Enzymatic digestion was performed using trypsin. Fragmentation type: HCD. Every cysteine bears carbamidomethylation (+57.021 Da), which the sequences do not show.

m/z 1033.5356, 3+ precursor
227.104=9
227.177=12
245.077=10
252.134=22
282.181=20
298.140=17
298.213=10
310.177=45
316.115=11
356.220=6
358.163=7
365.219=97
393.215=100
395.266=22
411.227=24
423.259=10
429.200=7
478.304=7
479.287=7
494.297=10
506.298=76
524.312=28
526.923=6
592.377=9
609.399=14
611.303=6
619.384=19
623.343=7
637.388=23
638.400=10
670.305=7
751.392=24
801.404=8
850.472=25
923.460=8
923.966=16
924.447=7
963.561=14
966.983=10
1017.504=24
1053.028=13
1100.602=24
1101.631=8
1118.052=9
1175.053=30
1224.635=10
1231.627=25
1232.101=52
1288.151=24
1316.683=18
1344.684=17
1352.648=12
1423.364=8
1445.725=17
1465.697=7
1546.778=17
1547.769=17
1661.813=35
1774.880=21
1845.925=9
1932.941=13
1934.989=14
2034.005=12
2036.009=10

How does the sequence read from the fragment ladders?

The uncharged mass of the precursor at m/z 1033.5356 (3+) is 3097.585 Da.

y series, read from the C-terminus, beginning at water plus a proton (19.018):
y2 310.177: +291.159 = a gap, perhaps K + Y
y3 423.259: +113.082 = L/I
y4 494.297: +71.038 = A
y5 623.343: +129.046 = E
y6 751.392: +128.049 = Q
y7 850.472: +99.080 = V
y8 963.561: +113.089 = L/I
y9 1100.602: +137.041 = H
y11 1316.683: +216.081 = a gap, perhaps D + T, or E + S
y12 1445.725: +129.042 = E
y13 1546.778: +101.053 = T
y14 1661.813: +115.035 = D
y15 1774.880: +113.067 = L/I
y16 1845.925: +71.045 = A
y17 1932.941: +87.016 = S
y18 2034.005: +101.064 = T
Beyond the last y ion, up to the whole peptide (MH+): 1064.59 = a gap, left open

b series, N-terminal end first, starting from the mass of a proton (1.007):
b2 227.104: +226.097 = a gap, perhaps E + P
b3 298.140: +71.036 = A
b4 411.227: +113.087 = L/I
b5 524.312: +113.085 = L/I
b6 637.388: +113.076 = L/I

Joining the ladders at b 637.388 and y 2034.005: 428.21 = a gap, left open

Combined: <226.097>ALLL<428.21>TSALDTE<216.081>HLVQEAL<291.159>. These steps give only the mass of each gap. Mass does not tell L from I, so L stands for either.

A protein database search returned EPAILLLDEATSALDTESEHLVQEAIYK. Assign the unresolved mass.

EP accounts for the 226.097 gap (calc. 226.095).
LDEA accounts for the 428.21 gap (calc. 428.191).
SE accounts for the 216.081 gap (calc. 216.075).
YK accounts for the 291.159 gap (calc. 291.158).
Whole peptide: calculated 3097.571 Da, measured 3097.585.

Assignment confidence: 99%
Peaks accounted for: 310.177 y2 +YK; 423.259 y3 +I; 494.297 y4 +A; 623.343 y5 +E; 751.392 y6 +Q; 850.472 y7 +V; 963.561 y8 +L; 1100.602 y9 +H; 1316.683 y11 +SE; 1445.725 y12 +E; 1546.778 y13 +T; 1661.813 y14 +D; 1774.880 y15 +L; 1845.925 y16 +A; 923.460 y16^2; 1932.941 y17 +S; 966.983 y17^2; 2034.005 y18 +T; 1017.504 y18^2; 1053.028 y19^2 +A; 1175.053 y21^2 +DE; 1288.151 y23^2 +LL; 1344.684 y24^2 +L; 227.104 b2 +EP; 298.140 b3 +A; 411.227 b4 +I; 524.312 b5 +L; 637.388 b6 +L; 393.215 b4-H2O; 506.298 b5-H2O; 619.384 b6-H2O; 609.399 a6; 227.177 internal-IL; 245.077 internal-DE; 282.181 internal-PAI; 298.213 internal-AIL; 316.115 internal-DEA; 358.163 internal-LDE; 395.266 internal-PAIL; 429.200 internal-LDEA; 923.966 y16^2+i; 1547.769 y13+i